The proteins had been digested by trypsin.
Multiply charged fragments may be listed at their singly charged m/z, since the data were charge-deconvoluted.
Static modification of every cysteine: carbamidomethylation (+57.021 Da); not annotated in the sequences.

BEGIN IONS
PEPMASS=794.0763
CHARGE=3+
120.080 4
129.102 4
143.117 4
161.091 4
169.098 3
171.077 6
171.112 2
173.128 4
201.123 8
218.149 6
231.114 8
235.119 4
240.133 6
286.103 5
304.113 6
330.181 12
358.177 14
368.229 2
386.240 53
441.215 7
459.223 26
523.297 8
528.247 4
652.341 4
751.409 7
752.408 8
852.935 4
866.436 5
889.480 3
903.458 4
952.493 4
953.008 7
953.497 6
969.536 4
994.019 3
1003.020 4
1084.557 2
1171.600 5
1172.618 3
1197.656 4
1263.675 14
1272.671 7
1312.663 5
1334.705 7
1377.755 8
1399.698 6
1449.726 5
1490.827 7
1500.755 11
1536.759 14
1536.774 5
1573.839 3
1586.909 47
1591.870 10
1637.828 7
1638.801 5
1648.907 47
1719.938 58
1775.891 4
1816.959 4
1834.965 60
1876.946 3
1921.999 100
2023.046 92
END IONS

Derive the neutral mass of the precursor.
The calculation (m/z − 1.00728) × 3 returns 2379.207 Da.

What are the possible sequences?
[Gln->pyro-Glu]-QFVTSDAGTIIRELDVEHPAAK
ID confidence: 99%
Alternative assignments: nothing close

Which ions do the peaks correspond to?
218.149 is y2; 386.240 is y4; 523.297 is y5; 652.341 is y6; 751.409 is y7; 866.436 is y8; 1377.755 is y12; 1490.827 is y13; 1591.870 is y14; 1648.907 is y15; 1719.938 is y16; 1834.965 is y17; 1921.999 is y18; 2023.046 is y19; 358.177 is b3; 459.223 is b4; 1272.671 is b12; 129.102 is y1-H2O; 201.123 is y2-NH3; 368.229 is y4-H2O; 1816.959 is y17-H2O; 952.493 is y18-H2O^2+; 1003.020 is y19-H2O^2+; 441.215 is b4-H2O; 528.247 is b5-H2O; 231.114 is a2; 330.181 is a3; 169.098 is PA internal; 235.119 is HP internal; 240.133 is PAA internal; 286.103 is TSD-H2O internal; 304.113 is TSD internal; 120.080 is Imm-F

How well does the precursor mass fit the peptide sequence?
With a calculated m/z of 794.0763, the error comes to 0.0 ppm.

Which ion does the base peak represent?
m/z 1921.999 is assigned as y18, that is, the last 18 residues (SDAGTIIRELDVEHPAAK), charge 1+.

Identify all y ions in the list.
y2, y4, y5, y6, y7, y8, y12, y13, y14, y15, y16, y17, y18 and y19.

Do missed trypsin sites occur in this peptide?
Uncut after R12; total 1.